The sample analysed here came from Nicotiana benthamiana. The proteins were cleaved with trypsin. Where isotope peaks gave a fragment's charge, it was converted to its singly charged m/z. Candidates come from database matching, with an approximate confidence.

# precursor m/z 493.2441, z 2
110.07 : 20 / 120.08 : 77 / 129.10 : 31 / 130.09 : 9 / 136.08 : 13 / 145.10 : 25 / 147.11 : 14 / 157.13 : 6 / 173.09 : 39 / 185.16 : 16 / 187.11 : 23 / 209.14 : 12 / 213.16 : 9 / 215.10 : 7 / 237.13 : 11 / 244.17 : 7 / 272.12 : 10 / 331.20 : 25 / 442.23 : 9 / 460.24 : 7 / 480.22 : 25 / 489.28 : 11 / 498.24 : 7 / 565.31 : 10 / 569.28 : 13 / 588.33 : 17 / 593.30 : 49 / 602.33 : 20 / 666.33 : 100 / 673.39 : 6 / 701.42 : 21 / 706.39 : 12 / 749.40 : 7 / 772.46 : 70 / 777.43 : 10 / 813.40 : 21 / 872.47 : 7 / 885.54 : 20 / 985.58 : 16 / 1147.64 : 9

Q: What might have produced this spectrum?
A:
* TAFPAFM[+15.9949]GK (prob. 0.99)

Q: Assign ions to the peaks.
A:
  147.11 y1
  498.24 y4
  569.28 y5
  666.33 y6
  813.40 y7
  173.09 b2
  129.10 y1-H2O
  130.09 y1-NH3
  187.11 y2-NH3
  602.33 y6-CH4SO
  749.40 y7-CH4SO
  145.10 a2
  120.08 imm F